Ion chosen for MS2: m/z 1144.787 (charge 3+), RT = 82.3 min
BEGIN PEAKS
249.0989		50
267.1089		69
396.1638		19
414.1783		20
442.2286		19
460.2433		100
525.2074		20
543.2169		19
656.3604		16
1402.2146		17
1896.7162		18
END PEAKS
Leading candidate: EHFEPEDDQEHVVESQEYS[Phospho]ASGS[Phospho]PVPSEK, 0.15; alternatively EHFEPEDDQEHVVESQEYSAS[Phospho]GS[Phospho]PVPSEK, 0.10; alternatively EHFEPEDDQEHVVES[Phospho]QEYSASGS[Phospho]PVPSEK, 0.10; alternatively EHFEPEDDQEHVVESQEY[Phospho]SASGS[Phospho]PVPSEK, 0.05
These differ only in where the modification sits.
Fragment annotation (top candidate): b2-H2O (249.10), b2 (267.11), b3-H2O (396.16), b3 (414.18), y4-H2O (442.23), y4 (460.24), b4-H2O (525.21), b4 (543.22), y6 (656.36)

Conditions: The sample originates from Caenorhabditis elegans. Sample conditions: material: whole animals, neuronal proteins labelled by TurboID; genotype: pan-neuronal pkc-1(A160E) gain of function; pan-neuronal TurboID; time: young adult; extract: streptavidin-enriched proteins, phosphopeptides. Peptides were produced with trypsin as the protease. Note that the data were acquired on Q Exactive HF with HCD fragmentation.